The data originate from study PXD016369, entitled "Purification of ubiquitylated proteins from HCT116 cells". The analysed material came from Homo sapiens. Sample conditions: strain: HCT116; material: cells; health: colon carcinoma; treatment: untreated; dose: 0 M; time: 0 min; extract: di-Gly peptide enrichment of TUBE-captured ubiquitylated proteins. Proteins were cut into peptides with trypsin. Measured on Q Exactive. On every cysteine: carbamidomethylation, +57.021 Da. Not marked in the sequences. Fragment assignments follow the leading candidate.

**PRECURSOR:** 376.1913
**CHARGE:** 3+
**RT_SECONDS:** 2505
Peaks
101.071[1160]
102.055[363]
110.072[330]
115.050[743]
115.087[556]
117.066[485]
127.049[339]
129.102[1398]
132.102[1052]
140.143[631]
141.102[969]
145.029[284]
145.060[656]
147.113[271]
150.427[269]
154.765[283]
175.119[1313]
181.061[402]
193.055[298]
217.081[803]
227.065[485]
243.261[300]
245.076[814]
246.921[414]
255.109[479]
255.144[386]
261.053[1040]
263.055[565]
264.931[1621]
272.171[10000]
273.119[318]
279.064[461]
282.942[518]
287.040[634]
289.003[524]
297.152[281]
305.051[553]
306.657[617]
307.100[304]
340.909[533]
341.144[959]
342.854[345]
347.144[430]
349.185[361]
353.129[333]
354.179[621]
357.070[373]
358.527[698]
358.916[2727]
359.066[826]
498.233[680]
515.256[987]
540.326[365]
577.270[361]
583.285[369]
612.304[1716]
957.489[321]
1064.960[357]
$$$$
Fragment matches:
- y2, 272.171
- b5, 612.304
- y1, 175.119
- Q immonium, 101.071
- b4, 515.256
- int. PQD, 341.144
- b4-NH3, 498.233
- b2, 145.060
- b5^2, 306.657
- a2, 117.066
- b3-H2O, 255.109
- y2-NH3, 255.144
- int. K(+114.04)PQD, 583.285
- b2-H2O, 127.049
- b3, 273.119
Likeliest peptide: GSQK(+114.04)PQDPR [very high]
Mods: a diglycine remnant of ubiquitin on K4
Elemental formula: C45H75N17O17
Calculated mass: 1125.5527 Da
Share of listed intensity explained: 44%
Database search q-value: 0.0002
Source protein: E3 ubiquitin-protein ligase RNF5 (RNF5, Q99942)
Residues: 83-91
Order not fixed by the main ion series: G1-S2, Q6-D7